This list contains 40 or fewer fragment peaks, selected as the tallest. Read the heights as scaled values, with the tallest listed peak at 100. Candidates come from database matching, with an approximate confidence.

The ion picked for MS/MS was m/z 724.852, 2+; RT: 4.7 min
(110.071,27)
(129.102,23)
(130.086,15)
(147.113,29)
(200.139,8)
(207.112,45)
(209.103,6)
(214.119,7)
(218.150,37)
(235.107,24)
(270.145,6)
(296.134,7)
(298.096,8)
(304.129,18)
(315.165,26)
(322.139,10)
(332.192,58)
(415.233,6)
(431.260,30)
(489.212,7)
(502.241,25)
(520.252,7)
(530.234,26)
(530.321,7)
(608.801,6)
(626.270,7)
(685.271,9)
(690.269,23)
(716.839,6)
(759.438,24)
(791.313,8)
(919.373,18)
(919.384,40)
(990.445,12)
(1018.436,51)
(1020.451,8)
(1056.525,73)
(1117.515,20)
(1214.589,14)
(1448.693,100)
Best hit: SFSAHC(+57.02)TQVVNAK (prob. 99%)
Modifications: carbamidomethylation on C6 | Formula: C61H97N19O20S | Calculated mass: 1447.6878 Da | Intensity explained: 89% | Bond coverage: 11 of 12 | Observed mass: 1447.689 Da
Fragment annotation:
147.113 y1 +K
218.150 y2 +A
332.192 y3 +N
431.260 y4 +V
759.438 y7 +TQV
1056.525 y9 +HC(+57.02)
1214.589 y11 +SA
235.107 b2 +SF
322.139 b3 +S
530.234 b5 +AH
690.269 b6 +C(+57.02)
791.313 b7 +T
919.373 b8 +Q
1018.436 b9 +V
1117.515 b10 +V
129.102 y1-H2O
130.086 y1-NH3
200.139 y2-H2O
315.165 y3-NH3
520.252 y9-NH3^2+
304.129 b3-H2O
207.112 a2
502.241 a5
990.445 a9
1448.693 parent
209.103 int(AH)
214.119 int(VN)
296.134 int(SAH)
298.096 int(HC(+57.02))
489.212 int(C(+57.02)TQV)
110.071 H immonium

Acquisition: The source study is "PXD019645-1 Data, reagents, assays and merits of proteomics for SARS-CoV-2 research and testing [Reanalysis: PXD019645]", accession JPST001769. The peptides come from proteins digested with trypsin. Spectrometer: Orbitrap Fusion Lumos.